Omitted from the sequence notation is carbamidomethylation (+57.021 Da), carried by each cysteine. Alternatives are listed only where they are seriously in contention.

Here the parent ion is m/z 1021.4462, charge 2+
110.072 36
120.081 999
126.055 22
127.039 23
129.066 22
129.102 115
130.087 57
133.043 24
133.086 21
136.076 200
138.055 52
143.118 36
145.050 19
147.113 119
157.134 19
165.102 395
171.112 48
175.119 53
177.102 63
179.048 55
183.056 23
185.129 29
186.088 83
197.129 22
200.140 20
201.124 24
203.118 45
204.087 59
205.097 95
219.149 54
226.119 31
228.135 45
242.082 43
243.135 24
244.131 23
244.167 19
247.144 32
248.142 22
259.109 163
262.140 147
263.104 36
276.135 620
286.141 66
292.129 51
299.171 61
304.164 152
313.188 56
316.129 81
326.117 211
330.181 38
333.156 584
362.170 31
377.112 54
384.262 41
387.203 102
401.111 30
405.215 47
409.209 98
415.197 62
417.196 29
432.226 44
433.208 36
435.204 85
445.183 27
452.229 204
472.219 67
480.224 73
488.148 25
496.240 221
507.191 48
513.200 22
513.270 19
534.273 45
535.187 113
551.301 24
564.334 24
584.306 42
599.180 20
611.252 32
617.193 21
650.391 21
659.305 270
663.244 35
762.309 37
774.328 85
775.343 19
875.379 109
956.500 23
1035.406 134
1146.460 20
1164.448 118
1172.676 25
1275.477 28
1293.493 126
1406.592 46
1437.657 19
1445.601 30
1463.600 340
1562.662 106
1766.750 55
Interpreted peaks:
* 147.113 = y1 +K
* 262.140 = y2 +D
* 409.209 = y3 +F
* 496.240 = y4 +S
* 659.305 = y5 +Y
* 774.328 = y6 +D
* 875.379 = y7 +T
* 1035.406 = y8 +C
* 1164.448 = y9 +E
* 1293.493 = y10 +E
* 1406.592 = y11 +L
* 1463.600 = y12 +G
* 1562.662 = y13 +V
* 1766.750 = y15 +GF
* 276.135 = b2 +FQ
* 333.156 = b3 +G
* 480.224 = b4 +F
* 129.102 = y1-H2O
* 130.087 = y1-NH3
* 244.131 = y2-H2O
* 1275.477 = y10-H2O
* 1445.601 = y12-H2O
* 259.109 = b2-NH3
* 316.129 = b3-NH3
* 248.142 = a2
* 452.229 = a4
* 143.118 = int GL-CO
* 171.112 = int GL
* 177.102 = int GF-CO
* 186.088 = int QG
* 205.097 = int GF
* 219.149 = int FV-CO
* 243.135 = int LE
* 247.144 = int FV
* 263.104 = int FD
* 304.164 = int GFV
* 377.112 = int CTD
* 432.226 = int QGFV
* 513.200 = int DYSF
* 120.081 = Imm-F
* 133.043 = Imm-C(cam)
* 136.076 = Imm-Y
Peptide call: FQGFVGLEECTDYSFDK, probability 99%
Calculated mass: 2040.8775 Da
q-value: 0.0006
Precursor neutral mass: 2040.878 Da
Residues whose order the peaks leave open: F1-Q2

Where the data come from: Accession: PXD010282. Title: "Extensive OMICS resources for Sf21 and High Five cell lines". The study covers Spodoptera frugiperda and Trichoplusia ni. Sample conditions: strain: Sf21; material: cells; extract: tryptic peptides, high pH reversed-phase prefractionated; method: MaxQuant Andromeda peak list, HCD FTMS. Protease used: trypsin. Charge deconvolution was applied to those fragments whose charge was readable.